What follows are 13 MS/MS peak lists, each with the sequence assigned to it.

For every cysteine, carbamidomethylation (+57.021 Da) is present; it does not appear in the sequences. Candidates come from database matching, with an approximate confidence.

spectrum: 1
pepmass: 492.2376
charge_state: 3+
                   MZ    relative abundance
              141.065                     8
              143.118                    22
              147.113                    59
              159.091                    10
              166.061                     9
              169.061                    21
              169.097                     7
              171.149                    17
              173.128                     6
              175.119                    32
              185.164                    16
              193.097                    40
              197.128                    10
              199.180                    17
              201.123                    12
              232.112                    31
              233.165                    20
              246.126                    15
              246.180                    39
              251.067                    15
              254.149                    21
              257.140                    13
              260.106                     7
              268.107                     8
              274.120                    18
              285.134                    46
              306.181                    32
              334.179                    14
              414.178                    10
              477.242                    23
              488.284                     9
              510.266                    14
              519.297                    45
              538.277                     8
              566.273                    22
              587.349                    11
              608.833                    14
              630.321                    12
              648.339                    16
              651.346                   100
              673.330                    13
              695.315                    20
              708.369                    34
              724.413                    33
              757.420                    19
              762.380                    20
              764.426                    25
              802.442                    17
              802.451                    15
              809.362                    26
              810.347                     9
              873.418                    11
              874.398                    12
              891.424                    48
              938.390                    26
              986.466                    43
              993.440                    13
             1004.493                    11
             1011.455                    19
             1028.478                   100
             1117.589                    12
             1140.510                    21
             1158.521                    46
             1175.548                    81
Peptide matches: {"EGLFHENECIVK": "almost certain, 99%"}
Molecular formula: C64H99N17O21S
Calculated mass: 1473.6922 Da
Precursor mass error: -0.8 ppm
Source protein: Partitioning defective 3 homolog B (PARD3B, Q8TEW8)
Protein positions: 245-256
Interpreted peaks: 147.113 y1, 169.061 b2-H2O, 246.126 int CI-CO, 246.180 y2, 257.140 int FH-CO, 274.120 int CI, 285.134 int FH, 414.178 int FHE, 519.297 y4, 566.273 b5-H2O, 630.321 y5-H2O, 648.339 y5, 673.330 y11++, 695.315 b6-H2O, 762.380 y6, 809.362 b7-H2O, 810.347 b7-NH3, 873.418 y7-H2O, 874.398 y7-NH3, 891.424 y7, 938.390 b8-H2O, 1011.455 y8-NH3, 1028.478 y8, 1158.521 y9-NH3, 1175.548 y9

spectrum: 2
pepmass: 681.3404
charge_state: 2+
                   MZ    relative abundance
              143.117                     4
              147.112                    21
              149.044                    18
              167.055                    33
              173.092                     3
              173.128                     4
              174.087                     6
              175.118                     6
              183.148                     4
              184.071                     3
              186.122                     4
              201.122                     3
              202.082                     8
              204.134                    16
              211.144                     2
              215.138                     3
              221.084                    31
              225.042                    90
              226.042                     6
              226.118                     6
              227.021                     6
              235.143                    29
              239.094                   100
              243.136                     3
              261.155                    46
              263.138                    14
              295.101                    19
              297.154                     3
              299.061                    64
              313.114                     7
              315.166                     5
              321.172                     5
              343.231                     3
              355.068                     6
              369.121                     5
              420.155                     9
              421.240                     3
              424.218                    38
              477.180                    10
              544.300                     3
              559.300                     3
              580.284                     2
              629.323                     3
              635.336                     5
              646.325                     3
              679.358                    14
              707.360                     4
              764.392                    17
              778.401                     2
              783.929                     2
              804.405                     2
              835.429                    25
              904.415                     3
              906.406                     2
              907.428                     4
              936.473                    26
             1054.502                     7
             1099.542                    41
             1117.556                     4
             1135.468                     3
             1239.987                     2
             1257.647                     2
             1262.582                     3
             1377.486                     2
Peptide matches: {"VYYTAGYNSPVK": "almost certain, 99%"}
Molecular formula: C64H92N14O19
Calculated mass: 1360.6663 Da
Precursor mass error: -0.1 ppm
Source protein: Heme-binding protein 2 (HEBP2, Q9Y5Z4)
Protein positions: 173-184
Interpreted peaks: 147.112 y1, 235.143 a2, 263.138 b2, 343.231 y3, 544.300 y5, 580.284 b5-H2O, 707.360 y6, 764.392 y7, 835.429 y8, 936.473 y9, 1099.542 y10, 1262.582 y11

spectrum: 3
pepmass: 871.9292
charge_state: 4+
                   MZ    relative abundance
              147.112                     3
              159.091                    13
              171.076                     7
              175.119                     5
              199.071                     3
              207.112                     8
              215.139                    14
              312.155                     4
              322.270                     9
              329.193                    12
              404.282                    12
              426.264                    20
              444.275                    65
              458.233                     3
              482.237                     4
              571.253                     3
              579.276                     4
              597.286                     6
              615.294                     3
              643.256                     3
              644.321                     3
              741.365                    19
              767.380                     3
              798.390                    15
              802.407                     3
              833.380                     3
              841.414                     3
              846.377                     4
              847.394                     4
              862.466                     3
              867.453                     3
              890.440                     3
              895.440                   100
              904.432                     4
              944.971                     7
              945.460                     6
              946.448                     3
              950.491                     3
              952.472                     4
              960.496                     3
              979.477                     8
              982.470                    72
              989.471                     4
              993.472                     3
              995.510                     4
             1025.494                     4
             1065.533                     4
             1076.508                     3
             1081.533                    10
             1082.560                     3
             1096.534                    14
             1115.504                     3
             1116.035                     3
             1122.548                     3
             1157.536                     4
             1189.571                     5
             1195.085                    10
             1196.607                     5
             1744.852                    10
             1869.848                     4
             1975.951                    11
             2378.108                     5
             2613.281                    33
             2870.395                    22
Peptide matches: {"ESLPTSPPWTPGASRPPSSLDGWVSPGPWEPGR": "highly likely, 90%"}
Molecular formula: C158H230N42O48
Calculated mass: 3483.6848 Da
Precursor mass error: +0.8 ppm
Source protein: Isoform 2 of Synaptopodin (SYNPO, Q8N3V7-2)
Protein positions: 680-712
Interpreted peaks: 159.091 imm W, 175.119 y1, 199.071 b2-H2O, 312.155 b3-H2O, 329.193 y3, 458.233 y4, 482.237 int PPWT, 597.286 b6-H2O, 615.294 b6, 644.321 y5, 741.365 y6, 798.390 y7, 895.440 y8, 982.470 y9, 1081.533 y10, 1096.534 b10, 1195.085 y23++, 2870.395 y27

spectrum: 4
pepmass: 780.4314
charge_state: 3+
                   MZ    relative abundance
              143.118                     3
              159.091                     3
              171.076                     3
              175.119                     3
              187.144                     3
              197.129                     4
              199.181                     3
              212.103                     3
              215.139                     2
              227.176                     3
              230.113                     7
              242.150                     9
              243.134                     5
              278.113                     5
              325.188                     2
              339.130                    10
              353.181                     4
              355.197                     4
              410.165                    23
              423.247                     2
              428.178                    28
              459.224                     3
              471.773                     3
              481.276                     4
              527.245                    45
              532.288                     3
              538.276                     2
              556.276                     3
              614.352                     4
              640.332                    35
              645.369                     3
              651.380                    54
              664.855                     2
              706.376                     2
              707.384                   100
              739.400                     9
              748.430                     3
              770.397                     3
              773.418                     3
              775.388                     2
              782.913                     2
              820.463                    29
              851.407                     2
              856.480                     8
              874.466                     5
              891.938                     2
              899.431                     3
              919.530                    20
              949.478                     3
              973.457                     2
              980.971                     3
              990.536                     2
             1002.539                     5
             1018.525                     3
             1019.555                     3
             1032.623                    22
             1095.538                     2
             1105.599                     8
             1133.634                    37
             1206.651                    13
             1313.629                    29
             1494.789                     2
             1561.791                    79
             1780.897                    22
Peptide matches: {"GIKPSPAPPPYTPPTHVLQTQI": "highly likely, 90%"}
Molecular formula: C109H171N27O30
Calculated mass: 2338.2685 Da
Precursor mass error: +1.6 ppm
Source protein: Copine-8 (CPNE8, Q86YQ8)
Protein positions: 543-564
Interpreted peaks: 143.118 a2, 242.150 b5++, 243.134 y2-NH3, 353.181 int PSPA, 423.247 b9++, 459.224 int PPYT, 471.773 b10++, 532.288 int PPTHV, 556.276 int PPPYT, 645.369 int PPTHVL, 651.380 b7, 748.430 b8, 820.463 y7-H2O, 1019.555 y9-NH3, 1105.599 b11, 1133.634 y10, 1206.651 b12, 1494.789 y13

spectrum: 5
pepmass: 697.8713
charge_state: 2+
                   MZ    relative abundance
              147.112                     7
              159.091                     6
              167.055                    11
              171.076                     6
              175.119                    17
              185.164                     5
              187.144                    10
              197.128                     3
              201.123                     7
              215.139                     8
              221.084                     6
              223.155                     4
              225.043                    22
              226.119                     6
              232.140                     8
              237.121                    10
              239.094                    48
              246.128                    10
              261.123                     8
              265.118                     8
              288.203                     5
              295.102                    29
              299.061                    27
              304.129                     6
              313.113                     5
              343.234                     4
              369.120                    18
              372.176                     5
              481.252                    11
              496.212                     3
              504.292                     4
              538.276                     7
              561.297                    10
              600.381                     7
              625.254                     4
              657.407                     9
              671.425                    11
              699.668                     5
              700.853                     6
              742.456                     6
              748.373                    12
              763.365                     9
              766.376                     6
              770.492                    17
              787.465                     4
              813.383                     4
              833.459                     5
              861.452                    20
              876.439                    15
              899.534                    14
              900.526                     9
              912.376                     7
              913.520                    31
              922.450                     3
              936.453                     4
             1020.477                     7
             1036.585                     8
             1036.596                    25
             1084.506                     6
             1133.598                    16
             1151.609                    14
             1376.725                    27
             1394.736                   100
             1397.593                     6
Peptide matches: {"GSVDHELQQIIR": "almost certain, 99%"}
Molecular formula: C59H99N19O20
Calculated mass: 1393.7314 Da
Precursor mass error: -2.4 ppm
Source protein: Membrane-associated guanylate kinase, WW and PDZ domain-containing protein 2 (MAGI2, Q86UL8)
Protein positions: 119-130
Interpreted peaks: 175.119 y1, 226.119 b3-H2O, 288.203 y2, 304.129 b6-H2O++, 496.212 b5, 625.254 b6, 657.407 y5, 770.492 y6, 899.534 y7, 1036.585 y8, 1133.598 y9-H2O, 1151.609 y9, 1394.736 prec

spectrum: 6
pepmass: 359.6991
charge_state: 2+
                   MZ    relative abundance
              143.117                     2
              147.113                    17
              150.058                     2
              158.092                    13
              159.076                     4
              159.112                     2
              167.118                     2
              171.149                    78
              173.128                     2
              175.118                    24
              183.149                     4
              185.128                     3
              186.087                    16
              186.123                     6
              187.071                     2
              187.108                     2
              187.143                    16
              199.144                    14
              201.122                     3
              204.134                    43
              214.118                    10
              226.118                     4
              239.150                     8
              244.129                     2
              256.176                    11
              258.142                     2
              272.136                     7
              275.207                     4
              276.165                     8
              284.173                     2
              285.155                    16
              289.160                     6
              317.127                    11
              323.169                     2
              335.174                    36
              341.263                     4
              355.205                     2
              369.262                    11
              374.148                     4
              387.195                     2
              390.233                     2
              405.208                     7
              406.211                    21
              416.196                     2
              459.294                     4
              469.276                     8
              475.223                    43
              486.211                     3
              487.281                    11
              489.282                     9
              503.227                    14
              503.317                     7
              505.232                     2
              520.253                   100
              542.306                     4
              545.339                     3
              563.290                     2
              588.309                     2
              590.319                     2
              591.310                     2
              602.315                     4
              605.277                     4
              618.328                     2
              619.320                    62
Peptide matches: {"VVNAMGK": "almost certain, 99%"}
Molecular formula: C30H55N9O9S
Calculated mass: 717.3843 Da
Precursor mass error: -1.0 ppm
Source protein: LIM and senescent cell antigen-like-containing domain protein 1 (LIMS1, P48059)
Protein positions: 204-210
Interpreted peaks: 147.113 y1, 158.092 int NA-CO, 171.149 a2, 186.087 int NA, 186.123 y2-H2O, 187.108 y2-NH3, 199.144 b2, 204.134 y2, 214.118 int VN, 285.155 int VNA, 317.127 int NAM, 335.174 y3, 374.148 int NAMG, 406.211 y4, 416.196 int VNAM, 503.227 y5-NH3, 520.253 y5, 619.320 y6

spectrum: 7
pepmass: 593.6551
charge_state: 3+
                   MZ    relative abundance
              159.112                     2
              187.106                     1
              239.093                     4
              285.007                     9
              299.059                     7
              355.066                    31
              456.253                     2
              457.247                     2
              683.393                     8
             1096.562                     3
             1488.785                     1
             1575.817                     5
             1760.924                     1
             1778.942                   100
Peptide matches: {"SVSPLRPETEARPPSR": "highly likely, 90%"}
Molecular formula: C75H127N25O25
Calculated mass: 1777.9435 Da
Precursor mass error: -0.0 ppm
Source protein: Isoform 2 of Synaptopodin (SYNPO, Q8N3V7-2)
Protein positions: 736-751
Interpreted peaks: 159.112 a2, 187.106 b2, 456.253 y4, 457.247 y8++, 683.393 y6, 1096.562 b10, 1488.785 y13-NH3, 1575.817 y14-NH3, 1778.942 prec

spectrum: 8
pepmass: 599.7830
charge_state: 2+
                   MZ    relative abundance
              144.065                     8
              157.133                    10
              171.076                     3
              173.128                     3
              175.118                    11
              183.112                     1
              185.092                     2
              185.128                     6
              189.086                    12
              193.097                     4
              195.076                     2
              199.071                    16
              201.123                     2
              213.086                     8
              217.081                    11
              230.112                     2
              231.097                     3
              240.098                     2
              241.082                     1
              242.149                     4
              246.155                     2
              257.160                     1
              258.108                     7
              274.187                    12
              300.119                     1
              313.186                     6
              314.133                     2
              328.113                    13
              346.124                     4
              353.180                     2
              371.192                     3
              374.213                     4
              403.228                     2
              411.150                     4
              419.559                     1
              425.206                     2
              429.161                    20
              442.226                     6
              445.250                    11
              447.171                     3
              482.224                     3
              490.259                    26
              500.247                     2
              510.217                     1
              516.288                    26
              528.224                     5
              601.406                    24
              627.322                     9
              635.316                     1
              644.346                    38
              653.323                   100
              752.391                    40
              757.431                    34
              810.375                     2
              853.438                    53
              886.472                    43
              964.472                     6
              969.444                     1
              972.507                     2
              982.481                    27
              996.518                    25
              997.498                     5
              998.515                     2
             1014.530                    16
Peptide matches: {"DTETVYSEVR": "almost certain, 99%"}
Molecular formula: C50H79N13O21
Calculated mass: 1197.5513 Da
Precursor mass error: +0.1 ppm
Source protein: Platelet endothelial cell adhesion molecule (PECAM1, P16284)
Protein positions: 708-717
Interpreted peaks: 173.128 int TV-CO, 175.118 y1, 183.112 int TV-H2O, 189.086 a2, 199.071 b2-H2O, 201.123 int TV, 213.086 int TE-H2O, 217.081 b2, 231.097 int TE, 257.160 y2-NH3, 274.187 y2, 328.113 b3-H2O, 346.124 b3, 403.228 y3, 429.161 b4-H2O, 447.171 b4, 490.259 y4, 528.224 b5-H2O, 635.316 y5-H2O, 653.323 y5, 752.391 y6, 853.438 y7, 964.472 y8-H2O, 982.481 y8

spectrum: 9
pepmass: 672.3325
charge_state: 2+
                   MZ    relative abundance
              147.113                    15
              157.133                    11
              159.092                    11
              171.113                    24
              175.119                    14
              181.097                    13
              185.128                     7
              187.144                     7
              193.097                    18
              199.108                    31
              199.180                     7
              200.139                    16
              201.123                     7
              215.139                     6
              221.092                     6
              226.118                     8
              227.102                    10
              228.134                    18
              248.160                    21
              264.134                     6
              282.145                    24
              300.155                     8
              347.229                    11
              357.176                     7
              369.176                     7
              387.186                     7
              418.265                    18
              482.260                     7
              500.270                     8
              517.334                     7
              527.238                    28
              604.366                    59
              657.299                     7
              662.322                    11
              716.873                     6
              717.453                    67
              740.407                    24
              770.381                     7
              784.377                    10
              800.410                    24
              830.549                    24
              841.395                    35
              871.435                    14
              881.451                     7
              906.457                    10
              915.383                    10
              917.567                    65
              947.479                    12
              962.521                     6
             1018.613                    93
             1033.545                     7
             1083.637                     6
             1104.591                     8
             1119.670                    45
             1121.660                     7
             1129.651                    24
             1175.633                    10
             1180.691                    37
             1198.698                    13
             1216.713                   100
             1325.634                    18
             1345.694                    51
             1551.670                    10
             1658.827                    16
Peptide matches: {"QGSTVTLGDFYR": "highly likely, 90%"}
Molecular formula: C59H90N16O20
Calculated mass: 1342.6517 Da
Precursor mass error: -1.0 ppm
Source protein: Immunoglobulin-like domain-containing receptor 2 (ILDR2, Q71H61)
Protein positions: 107-118
Interpreted peaks: 175.119 y1, 657.299 y5, 770.381 y6, 841.395 b9-H2O, 871.435 y7

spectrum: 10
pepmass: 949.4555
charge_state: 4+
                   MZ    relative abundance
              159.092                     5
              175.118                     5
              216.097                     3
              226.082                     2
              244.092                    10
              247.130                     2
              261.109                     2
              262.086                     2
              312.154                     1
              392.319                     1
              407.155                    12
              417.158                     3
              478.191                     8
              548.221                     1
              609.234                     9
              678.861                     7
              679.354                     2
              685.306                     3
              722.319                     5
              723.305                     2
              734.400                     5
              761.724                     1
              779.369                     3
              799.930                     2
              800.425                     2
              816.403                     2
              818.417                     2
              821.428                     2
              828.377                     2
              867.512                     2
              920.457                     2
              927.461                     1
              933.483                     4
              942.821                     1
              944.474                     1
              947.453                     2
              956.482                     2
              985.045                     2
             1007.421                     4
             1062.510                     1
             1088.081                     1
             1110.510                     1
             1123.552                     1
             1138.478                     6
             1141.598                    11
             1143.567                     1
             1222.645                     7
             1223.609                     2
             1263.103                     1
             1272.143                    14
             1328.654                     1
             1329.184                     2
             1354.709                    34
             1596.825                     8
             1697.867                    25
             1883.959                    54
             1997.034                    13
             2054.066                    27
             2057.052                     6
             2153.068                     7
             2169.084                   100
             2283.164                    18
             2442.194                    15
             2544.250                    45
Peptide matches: {"NEYAMIGNNMITCINGIWTELPM(ox)CVATHQLKR": "highly likely, 90%"}
Molecular formula: C162H260N46O49S5
Calculated mass: 3793.7871 Da
Precursor mass error: +1.5 ppm
Source protein: Complement factor H-related protein 5 (CFHR5, Q9BXR6)
Protein positions: 299-330
Interpreted peaks: 159.092 imm W, 175.118 y1, 216.097 a2, 226.082 b2-H2O, 244.092 b2, 407.155 b3, 478.191 b4, 609.234 b5, 722.319 b6, 761.724 y19+++, 1007.421 b9, 1138.478 b10, 1329.184 y22++, 2153.068 y18-NH3, 2283.164 y19, 2544.250 y21

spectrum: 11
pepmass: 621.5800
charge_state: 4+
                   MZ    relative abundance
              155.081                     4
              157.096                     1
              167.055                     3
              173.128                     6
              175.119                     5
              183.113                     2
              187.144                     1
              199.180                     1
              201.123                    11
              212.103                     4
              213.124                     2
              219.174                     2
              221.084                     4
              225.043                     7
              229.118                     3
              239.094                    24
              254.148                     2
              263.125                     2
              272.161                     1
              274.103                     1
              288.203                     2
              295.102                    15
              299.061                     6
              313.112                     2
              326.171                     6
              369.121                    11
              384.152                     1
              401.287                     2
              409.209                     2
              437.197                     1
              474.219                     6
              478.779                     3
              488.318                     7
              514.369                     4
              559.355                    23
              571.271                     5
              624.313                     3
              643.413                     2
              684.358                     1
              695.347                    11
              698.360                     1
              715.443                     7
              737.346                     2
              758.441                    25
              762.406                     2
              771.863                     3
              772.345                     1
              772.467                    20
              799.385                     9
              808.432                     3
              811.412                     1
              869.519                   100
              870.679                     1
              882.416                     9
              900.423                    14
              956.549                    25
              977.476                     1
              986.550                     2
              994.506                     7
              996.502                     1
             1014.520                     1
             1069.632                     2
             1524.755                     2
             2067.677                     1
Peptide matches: {"VTASDPLDTLGSEGALSPGGVASLLR": "almost certain, 99%"}
Molecular formula: C106H179N29O39
Calculated mass: 2482.2915 Da
Precursor mass error: -0.2 ppm
Interpreted peaks: 155.081 int PG, 157.096 int GV, 173.128 a2, 175.119 y1, 183.113 b2-H2O, 201.123 b2, 212.103 int PGG, 229.118 int LD, 254.148 b3-H2O, 272.161 b3, 274.103 int ASD, 288.203 y2, 326.171 int DPL, 401.287 y3, 474.219 b5, 478.779 y10++, 488.318 y4, 559.355 y5, 571.271 b6, 684.358 b7, 715.443 y7, 772.467 y8, 799.385 b8, 869.519 y9, 882.416 b9-H2O, 900.423 b9, 956.549 y10, 1069.632 y11

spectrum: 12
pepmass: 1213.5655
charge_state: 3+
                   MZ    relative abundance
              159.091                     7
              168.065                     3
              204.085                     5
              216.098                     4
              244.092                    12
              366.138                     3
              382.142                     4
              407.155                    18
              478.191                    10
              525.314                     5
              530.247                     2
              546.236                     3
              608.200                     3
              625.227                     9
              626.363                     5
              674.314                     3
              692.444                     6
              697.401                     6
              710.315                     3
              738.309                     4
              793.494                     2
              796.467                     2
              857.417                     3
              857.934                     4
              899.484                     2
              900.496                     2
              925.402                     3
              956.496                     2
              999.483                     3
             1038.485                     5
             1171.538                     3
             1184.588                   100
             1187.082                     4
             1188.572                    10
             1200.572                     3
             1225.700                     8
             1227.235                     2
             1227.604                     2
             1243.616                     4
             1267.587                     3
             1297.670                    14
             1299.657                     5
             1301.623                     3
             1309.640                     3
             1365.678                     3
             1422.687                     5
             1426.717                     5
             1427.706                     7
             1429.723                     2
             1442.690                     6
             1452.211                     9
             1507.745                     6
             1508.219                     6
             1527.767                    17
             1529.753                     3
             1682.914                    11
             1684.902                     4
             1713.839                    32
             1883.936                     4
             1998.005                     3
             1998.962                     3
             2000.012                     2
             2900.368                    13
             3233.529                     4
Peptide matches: {"NEYAM(ox)IGNNMITCINGIWTELPMCVATHQLK": "almost certain, 99%"}
Molecular formula: C156H248N42O48S5
Calculated mass: 3637.6860 Da
Precursor mass error: -3.1 ppm
Source protein: Complement factor H-related protein 5 (CFHR5, Q9BXR6)
Protein positions: 299-329
Interpreted peaks: 159.091 imm W, 216.098 a2, 244.092 b2, 382.142 int YAM(ox), 407.155 b3, 478.191 b4, 525.314 y4, 608.200 b5-NH3, 625.227 b5, 626.363 y5, 674.314 b6-CH4SO, 697.401 y6, 710.315 a6, 738.309 b6, 796.467 y7, 857.417 y14++, 956.496 y8, 999.483 y17++, 1184.588 y10, 1297.670 y11, 1365.678 y23++, 1422.687 y24++, 1426.717 y12, 1442.690 y25-NH3++, 1507.745 y26++, 1527.767 y13, 1713.839 y14, 1883.936 y16, 1998.005 y17

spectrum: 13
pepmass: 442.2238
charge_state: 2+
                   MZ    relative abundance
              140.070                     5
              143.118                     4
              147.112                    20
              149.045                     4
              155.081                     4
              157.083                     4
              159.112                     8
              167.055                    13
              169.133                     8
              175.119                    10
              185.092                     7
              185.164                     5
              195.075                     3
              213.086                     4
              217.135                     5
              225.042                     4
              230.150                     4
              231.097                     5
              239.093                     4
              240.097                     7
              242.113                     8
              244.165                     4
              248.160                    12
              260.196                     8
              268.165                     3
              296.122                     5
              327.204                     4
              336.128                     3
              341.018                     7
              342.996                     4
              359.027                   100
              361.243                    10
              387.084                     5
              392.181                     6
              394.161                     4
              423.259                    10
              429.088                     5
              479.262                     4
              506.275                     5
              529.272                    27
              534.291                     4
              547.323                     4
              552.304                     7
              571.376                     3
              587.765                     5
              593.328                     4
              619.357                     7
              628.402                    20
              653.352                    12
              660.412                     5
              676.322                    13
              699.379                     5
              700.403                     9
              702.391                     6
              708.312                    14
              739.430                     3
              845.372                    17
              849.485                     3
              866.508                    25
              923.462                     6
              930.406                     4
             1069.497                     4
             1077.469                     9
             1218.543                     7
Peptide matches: {"ETTEYLK": "highly likely, 90%"}
Molecular formula: C39H62N8O15
Calculated mass: 882.4335 Da
Precursor mass error: -0.5 ppm
Source protein: Utrophin (UTRN, P46939)
Protein positions: 2415-2421
Interpreted peaks: 147.112 y1, 213.086 b2-H2O, 231.097 b2, 260.196 y2, 423.259 y3, 534.291 y4-H2O, 552.304 y4, 653.352 y5

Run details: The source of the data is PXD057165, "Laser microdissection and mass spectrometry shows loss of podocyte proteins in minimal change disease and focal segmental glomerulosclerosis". Source species: Homo sapiens. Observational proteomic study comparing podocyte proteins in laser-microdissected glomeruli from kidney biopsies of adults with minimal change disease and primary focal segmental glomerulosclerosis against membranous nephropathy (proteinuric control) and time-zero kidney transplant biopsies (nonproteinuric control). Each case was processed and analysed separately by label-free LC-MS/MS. The peptides result from digestion with trypsin. Run on Q Exactive.